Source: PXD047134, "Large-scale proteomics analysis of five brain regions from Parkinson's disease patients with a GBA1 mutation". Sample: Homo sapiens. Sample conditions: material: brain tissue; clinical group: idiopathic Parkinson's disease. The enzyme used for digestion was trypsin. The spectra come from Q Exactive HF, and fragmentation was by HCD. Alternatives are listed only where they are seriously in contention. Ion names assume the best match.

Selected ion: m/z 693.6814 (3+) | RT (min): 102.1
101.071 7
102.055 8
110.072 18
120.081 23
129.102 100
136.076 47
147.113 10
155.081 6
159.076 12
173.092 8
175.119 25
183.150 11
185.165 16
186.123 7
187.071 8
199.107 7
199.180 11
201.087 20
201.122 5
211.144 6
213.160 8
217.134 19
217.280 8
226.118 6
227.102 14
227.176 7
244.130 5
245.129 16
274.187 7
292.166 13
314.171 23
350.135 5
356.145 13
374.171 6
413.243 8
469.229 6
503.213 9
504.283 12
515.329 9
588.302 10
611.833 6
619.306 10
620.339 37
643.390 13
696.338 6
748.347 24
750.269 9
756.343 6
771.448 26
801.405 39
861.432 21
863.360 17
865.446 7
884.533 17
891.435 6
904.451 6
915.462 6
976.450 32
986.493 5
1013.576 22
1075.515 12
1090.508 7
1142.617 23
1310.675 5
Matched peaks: imm(Y) = 136.076, y14++ = 801.405, y1 = 175.119, y6 = 748.347, y7 = 861.432, a2 = 159.076, y4 = 504.283, y5 = 619.306, y10++ = 588.302, b2 = 187.071, imm(E) = 102.055, b10 = 1090.508, y15++ = 865.446, y12++ = 696.338, b8 = 904.451, y4-NH3++ = 244.130, b3 = 350.135
Proposed sequence: DAYKPITDADKIEDEVTR - 99%
Monoisotopic mass: 2078.0168 Da | Share of listed intensity explained: 28% | Taxon: Homo sapiens | Precursor neutral mass: 2078.022 Da
Further peaks fit a co-eluting peptide: FPEEIQQQIVR, 2+, precursor 693.87. Ions: b2 = 245.129, y2 = 274.187, b3 = 374.171, b4 = 503.213, y4 = 515.329, y5 = 643.390, y6 = 771.448, y7 = 884.533, y8 = 1013.576, y9 = 1142.617